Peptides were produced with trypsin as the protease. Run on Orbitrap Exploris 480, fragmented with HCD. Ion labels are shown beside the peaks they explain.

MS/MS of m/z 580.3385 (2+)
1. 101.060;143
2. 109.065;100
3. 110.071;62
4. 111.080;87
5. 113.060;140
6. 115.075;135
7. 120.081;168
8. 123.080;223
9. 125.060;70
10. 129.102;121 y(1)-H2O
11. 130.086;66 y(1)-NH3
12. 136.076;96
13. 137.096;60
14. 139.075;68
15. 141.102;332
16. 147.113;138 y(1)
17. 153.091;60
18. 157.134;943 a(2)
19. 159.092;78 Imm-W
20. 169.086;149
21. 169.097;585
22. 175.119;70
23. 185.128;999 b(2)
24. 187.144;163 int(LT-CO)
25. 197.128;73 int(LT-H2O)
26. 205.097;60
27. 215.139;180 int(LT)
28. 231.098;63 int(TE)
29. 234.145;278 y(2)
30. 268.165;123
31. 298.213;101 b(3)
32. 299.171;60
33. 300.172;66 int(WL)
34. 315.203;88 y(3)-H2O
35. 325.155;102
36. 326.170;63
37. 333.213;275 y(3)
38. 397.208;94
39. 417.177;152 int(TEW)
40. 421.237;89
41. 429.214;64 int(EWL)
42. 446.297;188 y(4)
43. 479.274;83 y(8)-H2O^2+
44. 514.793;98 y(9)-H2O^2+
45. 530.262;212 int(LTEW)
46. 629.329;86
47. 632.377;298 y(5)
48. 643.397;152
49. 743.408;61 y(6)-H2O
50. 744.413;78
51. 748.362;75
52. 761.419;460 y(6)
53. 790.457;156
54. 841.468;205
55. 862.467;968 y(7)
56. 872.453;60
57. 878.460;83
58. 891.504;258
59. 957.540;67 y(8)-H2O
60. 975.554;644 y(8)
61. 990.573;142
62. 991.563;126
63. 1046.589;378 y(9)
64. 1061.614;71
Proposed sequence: LALTEWLVSK (prob. 99%)
Chemical formula: C55H90N12O15 | Matched intensity: 61% | Backbone bonds with an ion: 9 of 9 | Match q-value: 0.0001 | Order taken from the database: none